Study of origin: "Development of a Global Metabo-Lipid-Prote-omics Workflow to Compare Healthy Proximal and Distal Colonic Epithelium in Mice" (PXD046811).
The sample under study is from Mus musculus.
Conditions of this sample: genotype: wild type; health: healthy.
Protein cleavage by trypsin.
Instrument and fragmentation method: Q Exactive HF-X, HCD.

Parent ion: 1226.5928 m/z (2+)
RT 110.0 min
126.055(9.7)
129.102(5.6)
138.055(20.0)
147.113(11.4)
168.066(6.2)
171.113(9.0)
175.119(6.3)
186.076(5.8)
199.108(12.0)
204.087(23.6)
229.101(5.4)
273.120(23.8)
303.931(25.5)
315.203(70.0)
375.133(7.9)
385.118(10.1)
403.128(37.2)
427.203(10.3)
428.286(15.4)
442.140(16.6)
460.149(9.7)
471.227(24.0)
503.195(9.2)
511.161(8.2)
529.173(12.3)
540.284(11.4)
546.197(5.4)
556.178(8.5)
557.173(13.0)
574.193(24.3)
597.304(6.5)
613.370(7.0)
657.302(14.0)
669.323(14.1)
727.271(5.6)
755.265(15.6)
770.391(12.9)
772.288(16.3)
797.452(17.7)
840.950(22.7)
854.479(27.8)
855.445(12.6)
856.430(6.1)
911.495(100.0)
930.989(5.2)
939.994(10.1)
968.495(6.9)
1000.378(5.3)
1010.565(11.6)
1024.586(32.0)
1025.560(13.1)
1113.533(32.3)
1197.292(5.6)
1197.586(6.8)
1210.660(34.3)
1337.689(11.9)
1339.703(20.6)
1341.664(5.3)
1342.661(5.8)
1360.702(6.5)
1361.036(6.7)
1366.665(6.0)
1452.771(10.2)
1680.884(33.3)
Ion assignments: 147.11 y_1+; 315.20 y_3+; 428.29 y_4+; 613.37 y_6+; 797.45 y_8+; 854.48 y_9+; 911.50 y_10+; 1024.59 y_11+; 1210.66 y_12+; 1339.70 y_13+; 1452.77 y_14+; 1680.88 y_16+; 840.95 y_16++; 939.99 y_18++; 403.13 b_4+; 460.15 b_5+; 574.19 b_6+; 772.29 b_8+; 1000.38 b_10+; 129.10 y_1-H2O+; 930.99 y_18-H2O++; 385.12 b_4-H2O+; 442.14 b_5-H2O+; 556.18 b_6-H2O+; 557.17 b_6-NH3+; 755.27 b_8-NH3+; 375.13 a_4+; 546.20 a_6+; 171.11 IG internal; 199.11 PT internal; 229.10 PM internal; 273.12 TGN internal; 427.20 PTPM internal; 471.23 PMLE internal; 540.28 PTPML internal; 770.39 PMLEWI internal
Match: C(+39.99)SATGNPTPMLEWIGGPSGQLPAK
Probability: 0.70
Other contenders: none found
Measured neutral mass: 2451.171 Da